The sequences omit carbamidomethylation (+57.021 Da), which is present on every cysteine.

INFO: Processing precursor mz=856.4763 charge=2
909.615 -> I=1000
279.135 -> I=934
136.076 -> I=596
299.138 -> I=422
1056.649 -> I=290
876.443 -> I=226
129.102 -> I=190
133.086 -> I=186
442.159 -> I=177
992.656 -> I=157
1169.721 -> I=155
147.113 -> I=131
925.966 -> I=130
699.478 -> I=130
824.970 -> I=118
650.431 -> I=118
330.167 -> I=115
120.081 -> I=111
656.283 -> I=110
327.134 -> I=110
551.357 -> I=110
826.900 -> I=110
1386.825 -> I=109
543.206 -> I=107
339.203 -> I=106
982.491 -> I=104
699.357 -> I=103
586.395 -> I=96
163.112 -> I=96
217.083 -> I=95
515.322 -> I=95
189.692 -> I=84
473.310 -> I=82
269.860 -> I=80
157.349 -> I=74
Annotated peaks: 147.113 = y1 | 473.310 = y4 | 586.395 = y5 | 699.478 = y6 | 909.615 = y8 | 1056.649 = y9 | 1169.721 = y10 | 327.134 = b2 | 442.159 = b3 | 543.206 = b4 | 656.283 = b5 | 129.102 = y1-H2O | 992.656 = y9-CH4SO | 299.138 = a2 | 217.083 = int(DT) | 330.167 = int(DTL) | 551.357 = int(PLLLN) | 136.076 = immonium Y
Proposed peptide: YYDTLM[+15.9949]PLLLNVLK, 0.90
Formula: C81H130N16O22S | Calculated mass: 1710.9266 Da | Matched intensity: 59% | Cleavages seen: 9 of 13 | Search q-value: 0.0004 | Taxon: Saccharomyces cerevisiae

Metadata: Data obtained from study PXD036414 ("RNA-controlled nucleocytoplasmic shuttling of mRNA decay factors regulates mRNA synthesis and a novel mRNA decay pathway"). Species of origin: Saccharomyces cerevisiae. The sample: treatment: anti-FLAG pull-down (bait Xrn1-FLAG); extract: SDS-PAGE in-gel tryptic digest. Proteolysis was carried out with trypsin. Which instrument and fragmentation? Q Exactive and HCD.